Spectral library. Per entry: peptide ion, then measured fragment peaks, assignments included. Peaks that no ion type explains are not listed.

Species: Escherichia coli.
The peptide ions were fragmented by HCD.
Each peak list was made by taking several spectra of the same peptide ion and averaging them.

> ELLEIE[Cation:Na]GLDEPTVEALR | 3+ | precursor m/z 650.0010
102.055;30.2 a1
112.087;6.8 imm. R-NH3
157.134;11.3 int(AL-CO)
158.092;12.6 y1-NH3
171.113;17.3 int(GL)
173.129;7.9 int(TV-CO)
175.119;74.0 y1
181.097;10.4 int(PT-H2O)
185.129;7.7 int(AL)
199.108;14.1 int(PT)
201.124;11.0 int(TV)
215.139;100.0 a2
225.124;10.4 b2-H2O
271.177;12.5 y2-NH3
288.203;8.2 y2
300.155;10.0 int(VEA)
338.208;11.5 b3-H2O
342.214;7.7 y3-NH3
359.241;36.1 y3
393.229;12.0 y7^2+
470.273;12.7 y4-H2O
488.283;50.4 y4
587.352;50.5 y5
675.831;8.8 y12^2+
688.399;57.8 y6
732.372;12.5 y13^2+
767.443;9.4 y7-H2O
785.452;80.2 y7
796.894;12.0 y14^2+
853.437;15.5 y15^2+
896.486;15.1 y8-H2O
914.501;12.3 y8
919.477;6.6 b8
1016.484;15.9 b9-H2O
1034.495;15.3 b9
P(correct): 0.99

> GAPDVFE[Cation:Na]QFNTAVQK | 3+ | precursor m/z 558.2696
101.071;97.6 a2
120.081;100.0 imm. F
129.066;36.6 b2
129.102;60.4 y1-H2O
130.086;38.7 y1-NH3
147.113;47.7 y1
257.161;26.2 y2-H2O
258.145;39.6 y2-NH3
275.172;15.6 y2
312.155;23.1 int(PDV)
374.241;8.7 y3
445.279;7.1 y4
546.323;7.4 y5
617.301;8.6 y10^2+
715.830;7.6 y12-NH3^2+
724.342;8.0 y12^2+
1086.510;13.0 y9
1233.597;10.8 y10
P(correct): 0.99

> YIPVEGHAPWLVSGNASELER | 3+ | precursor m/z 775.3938
136.076;80.7 imm. Y
159.092;38.7 imm. W
169.097;7.1 int(AP)
169.134;17.3 int(PV-CO)
175.119;24.6 y1
186.088;5.4 int(NA)
187.108;8.2 int(VS)
197.129;15.6 int(PV)
249.160;96.5 a2
266.125;6.2 int(GHA)
277.155;16.2 b2
304.163;4.9 y2
326.172;6.9 int(PVE)
395.167;8.1 int(EGHA)
417.246;9.1 y3
520.252;20.6 int(PVEGH)
546.288;8.5 y4
633.321;28.9 y5
818.402;16.9 y7
867.434;7.1 b8
875.423;55.4 y8
945.432;11.5 y9-NH3
962.454;100.0 y9
1024.516;34.9 y19^2+
1061.524;39.5 y10
1174.610;13.5 y11
1457.740;52.1 y13
1528.777;11.7 y14
P(correct): 0.99